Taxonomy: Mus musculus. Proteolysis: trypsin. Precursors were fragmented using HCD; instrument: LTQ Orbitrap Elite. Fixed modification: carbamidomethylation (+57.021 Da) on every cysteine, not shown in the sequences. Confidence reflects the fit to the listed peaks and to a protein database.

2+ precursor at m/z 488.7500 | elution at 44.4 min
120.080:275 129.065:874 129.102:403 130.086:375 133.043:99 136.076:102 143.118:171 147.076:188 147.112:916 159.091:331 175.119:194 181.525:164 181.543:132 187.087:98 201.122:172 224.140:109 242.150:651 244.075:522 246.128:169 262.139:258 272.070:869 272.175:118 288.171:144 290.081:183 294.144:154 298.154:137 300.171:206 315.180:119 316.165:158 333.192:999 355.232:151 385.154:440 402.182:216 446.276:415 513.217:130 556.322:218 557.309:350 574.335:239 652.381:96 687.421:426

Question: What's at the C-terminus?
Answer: Lysine (K).

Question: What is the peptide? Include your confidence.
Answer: ECLQLWK, near certain, 99%

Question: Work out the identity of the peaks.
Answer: y1 +K 147.112, y2 +W 333.192, y3 +L 446.276, y4 +Q 574.335, y5 +L 687.421, b2 +EC 290.081, y1-18 129.102, y1-17 130.086, y2-18 315.180, y2-17 316.165, y4-18 556.322, y4-17 557.309, b2-18 272.070, b3-18 385.154, b4-18 513.217, internal LQ 242.150, internal LW-28 272.175, internal LW 300.171, internal LQL 355.232, internal CLQ 402.182, C(cam) immonium 133.043, W immonium 159.091

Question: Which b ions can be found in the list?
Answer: b2.

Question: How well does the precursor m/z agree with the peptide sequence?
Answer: m/z calculated: 488.7497. Resulting error: +0.7 ppm.

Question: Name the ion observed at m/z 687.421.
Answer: It is y5 at m/z 687.421: the last 5 residues (LQLWK), charge 1+.

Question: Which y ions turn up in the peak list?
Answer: y1, y2, y3, y4 and y5.